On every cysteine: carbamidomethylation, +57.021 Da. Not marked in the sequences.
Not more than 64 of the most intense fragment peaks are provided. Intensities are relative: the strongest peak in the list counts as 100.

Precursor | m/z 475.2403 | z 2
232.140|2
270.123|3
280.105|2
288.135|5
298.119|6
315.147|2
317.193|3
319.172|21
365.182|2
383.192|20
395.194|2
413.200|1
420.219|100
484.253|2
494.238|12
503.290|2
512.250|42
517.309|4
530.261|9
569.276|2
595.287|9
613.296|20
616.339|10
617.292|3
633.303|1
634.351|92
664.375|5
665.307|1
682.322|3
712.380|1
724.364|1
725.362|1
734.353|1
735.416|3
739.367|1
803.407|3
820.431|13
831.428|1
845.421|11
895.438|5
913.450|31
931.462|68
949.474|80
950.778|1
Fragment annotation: 232.140 [y2], 319.172 [y3], 420.219 [y4], 634.351 [y5], 820.431 [y6], 530.261 [b3], 616.339 [y5-H2O], 803.407 [y6-NH3], 298.119 [b2-H2O], 512.250 [b3-H2O], 613.296 [b4-H2O], 288.135 [a2], 949.474 [prec]
Peptide candidates: {"EWK[+86.0368]TSGR": "90%"}
Backbone bonds with an ion: 5 of 6
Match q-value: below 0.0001
Measured neutral mass: 948.466 Da
Residues whose order the peaks leave open: G6-R7

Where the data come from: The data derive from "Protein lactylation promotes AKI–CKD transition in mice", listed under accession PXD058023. Source organism: Mus musculus. Sample conditions: material: kidney. Enzymatic digestion was performed using trypsin. Data were collected on timsTOF Pro. These are deconvoluted peaks, so an ion of higher charge, the precursor included, can appear at its 1+ m/z.